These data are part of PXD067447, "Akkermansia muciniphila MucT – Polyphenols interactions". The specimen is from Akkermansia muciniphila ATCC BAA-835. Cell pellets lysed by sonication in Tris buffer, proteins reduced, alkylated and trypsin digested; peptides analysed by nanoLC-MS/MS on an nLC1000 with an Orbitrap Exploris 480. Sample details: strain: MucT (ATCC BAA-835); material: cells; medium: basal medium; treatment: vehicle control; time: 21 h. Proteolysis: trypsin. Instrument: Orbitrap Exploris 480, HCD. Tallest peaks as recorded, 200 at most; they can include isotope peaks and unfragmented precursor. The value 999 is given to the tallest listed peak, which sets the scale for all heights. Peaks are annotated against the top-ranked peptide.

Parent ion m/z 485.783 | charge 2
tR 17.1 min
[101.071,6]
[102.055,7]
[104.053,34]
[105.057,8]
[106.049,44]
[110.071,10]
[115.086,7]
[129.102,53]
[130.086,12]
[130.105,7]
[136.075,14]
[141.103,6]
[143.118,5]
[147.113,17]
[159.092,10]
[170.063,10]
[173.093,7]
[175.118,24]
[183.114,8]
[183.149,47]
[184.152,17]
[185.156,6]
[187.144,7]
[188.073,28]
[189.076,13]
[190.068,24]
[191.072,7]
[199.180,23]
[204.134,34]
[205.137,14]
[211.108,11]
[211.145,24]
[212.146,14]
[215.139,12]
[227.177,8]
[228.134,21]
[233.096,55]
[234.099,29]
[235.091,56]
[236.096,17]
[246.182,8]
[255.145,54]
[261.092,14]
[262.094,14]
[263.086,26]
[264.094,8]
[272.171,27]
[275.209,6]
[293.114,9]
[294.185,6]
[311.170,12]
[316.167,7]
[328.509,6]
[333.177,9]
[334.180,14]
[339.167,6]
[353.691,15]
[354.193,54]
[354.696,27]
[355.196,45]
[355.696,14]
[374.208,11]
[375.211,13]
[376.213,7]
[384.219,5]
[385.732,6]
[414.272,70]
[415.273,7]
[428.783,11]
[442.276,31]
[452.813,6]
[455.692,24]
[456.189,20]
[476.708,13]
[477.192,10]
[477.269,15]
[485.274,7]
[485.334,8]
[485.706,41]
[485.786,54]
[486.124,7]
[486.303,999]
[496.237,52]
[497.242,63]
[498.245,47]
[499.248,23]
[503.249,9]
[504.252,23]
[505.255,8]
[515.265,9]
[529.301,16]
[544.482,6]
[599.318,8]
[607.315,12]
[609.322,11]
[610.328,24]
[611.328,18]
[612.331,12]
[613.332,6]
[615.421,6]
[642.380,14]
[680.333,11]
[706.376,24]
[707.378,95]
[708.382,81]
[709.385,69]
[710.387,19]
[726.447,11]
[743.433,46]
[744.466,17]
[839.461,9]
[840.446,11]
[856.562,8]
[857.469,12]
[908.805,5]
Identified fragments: 147.113 y1 +K, 246.182 y2 +V, 414.272 y4 +PA, 529.301 y5 +D, 642.380 y6 +L, 743.433 y7 +T, 857.469 y8 +N, 228.134 b2 +LN, 129.102 y1-H2O, 130.086 y1-NH3, 839.461 y8-H2O, 840.446 y8-NH3, 211.108 b2-NH3, 311.170 b3-H2O, 707.378 b7-H2O, 477.269 precursor-NH3^2, 130.105 y1-H2O iso1, 415.273 y4 iso1, 708.382 b7-H2O iso1, 709.385 b7-H2O iso2, 710.387 b7-H2O iso3
Ranking:
* LNTLDPAVK | near certain, 99%
Elemental formula: C43H75N11O14; Calculated monoisotopic mass: 969.5495 Da; Share of listed intensity explained: 18%; Bonds covered: 7 of 8; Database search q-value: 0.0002; Protein match: Mammalian cell entry related domain protein (Amuc_0161, B2ULW1); Precursor neutral mass: 969.551 Da; Residues whose order the peaks leave open: P6-A7